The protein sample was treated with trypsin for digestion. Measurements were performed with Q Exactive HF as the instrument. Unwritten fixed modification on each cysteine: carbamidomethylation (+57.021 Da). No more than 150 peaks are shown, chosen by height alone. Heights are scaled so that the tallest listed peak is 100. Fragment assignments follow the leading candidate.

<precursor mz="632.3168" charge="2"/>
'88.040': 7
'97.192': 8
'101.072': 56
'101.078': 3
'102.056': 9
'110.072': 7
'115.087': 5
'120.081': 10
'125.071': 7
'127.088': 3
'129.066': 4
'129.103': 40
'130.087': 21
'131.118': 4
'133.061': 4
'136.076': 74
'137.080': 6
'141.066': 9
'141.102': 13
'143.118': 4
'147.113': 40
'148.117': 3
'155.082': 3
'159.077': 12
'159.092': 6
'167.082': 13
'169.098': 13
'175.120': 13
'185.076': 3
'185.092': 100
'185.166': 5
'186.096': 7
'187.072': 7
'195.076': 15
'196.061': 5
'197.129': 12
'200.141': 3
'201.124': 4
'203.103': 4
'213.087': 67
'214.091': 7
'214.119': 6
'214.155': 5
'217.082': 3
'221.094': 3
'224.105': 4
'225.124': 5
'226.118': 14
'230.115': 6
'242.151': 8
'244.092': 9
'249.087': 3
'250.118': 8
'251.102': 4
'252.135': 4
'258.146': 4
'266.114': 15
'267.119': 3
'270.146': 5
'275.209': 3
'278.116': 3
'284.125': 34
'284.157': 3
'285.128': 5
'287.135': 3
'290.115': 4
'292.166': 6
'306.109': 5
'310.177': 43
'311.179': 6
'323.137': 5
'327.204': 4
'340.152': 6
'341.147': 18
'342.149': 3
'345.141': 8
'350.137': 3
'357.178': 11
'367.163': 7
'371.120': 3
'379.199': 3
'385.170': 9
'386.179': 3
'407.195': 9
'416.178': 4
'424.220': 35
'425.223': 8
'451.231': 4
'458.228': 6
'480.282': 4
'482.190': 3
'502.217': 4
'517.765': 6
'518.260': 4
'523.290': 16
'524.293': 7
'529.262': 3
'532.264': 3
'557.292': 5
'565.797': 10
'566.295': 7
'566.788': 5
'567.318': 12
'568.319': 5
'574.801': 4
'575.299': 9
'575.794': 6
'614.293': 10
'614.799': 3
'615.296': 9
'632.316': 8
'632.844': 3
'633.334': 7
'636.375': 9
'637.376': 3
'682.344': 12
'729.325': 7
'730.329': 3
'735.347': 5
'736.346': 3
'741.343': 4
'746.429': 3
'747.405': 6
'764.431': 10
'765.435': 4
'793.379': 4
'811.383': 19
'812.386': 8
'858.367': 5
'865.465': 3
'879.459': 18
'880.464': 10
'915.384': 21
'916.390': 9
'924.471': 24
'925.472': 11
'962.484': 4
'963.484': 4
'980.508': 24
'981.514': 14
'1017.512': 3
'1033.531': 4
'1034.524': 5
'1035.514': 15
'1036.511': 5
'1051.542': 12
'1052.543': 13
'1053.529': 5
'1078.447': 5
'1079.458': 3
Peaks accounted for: 185.092 is a2 | 136.076 is immonium Y | 213.087 is b2 | 101.072 is immonium Q | 310.177 is y2 | 129.103 is y1-H2O | 147.113 is y1 | 424.220 is y3 | 284.125 is b3 | 980.508 is y8 | 130.087 is y1-NH3 | 879.459 is y7 | 523.290 is y4 | 266.114 is b3-H2O | 195.076 is b2-H2O | 981.514 is y8 13C | 1052.543 is y9 13C | 169.098 is internal-PA | 141.102 is internal-PA-CO | 1051.542 is y9 | 357.178 is a4 | 880.464 is y7 13C | 565.797 is y10-H2O^2 | 764.431 is y6 | 407.195 is y3-NH3 | 244.092 is internal-DQ | 385.170 is b4 | 636.375 is y5 | 345.141 is internal-TDQ | 425.223 is y3 13C | 632.316 is precursor^2 | 250.118 is internal-NY-CO | 242.151 is internal-QL | 214.091 is b2 13C | 524.293 is y4 13C | 367.163 is b4-H2O | 88.040 is a1 | 186.096 is a2 13C | 566.295 is y10-H2O^2 13C | 747.405 is y6-NH3 | 214.119 is internal-VN | 458.228 is internal-TDQL | 517.765 is y9-NH3^2 | 311.179 is y2 13C | 137.080 is immonium Y 13C | 292.166 is y2-H2O | 270.146 is internal-PAT | 214.155 is internal-QL-CO | 1034.524 is y9-NH3 | 285.128 is b3 13C | 574.801 is y10^2 | 765.435 is y6 13C | 741.343 is b7 | 252.135 is internal-PAT-H2O | 327.204 is internal-LVN | 1033.531 is y9-H2O | 416.178 is internal-ATDQ | 267.119 is b3-H2O 13C | 278.116 is internal-NY | 217.082 is internal-TD | 482.190 is b5-H2O | 637.376 is y5 13C | 148.117 is y1 13C
Matches:
- DPATDQLVNYK (99%)
PTMs: none
Molecular formula: C55H86N14O20
Calculated mass: 1262.6143 Da
Precursor mass error: +3.8 ppm
Bonds covered: 10 of 10
Order not shown by the fragments: none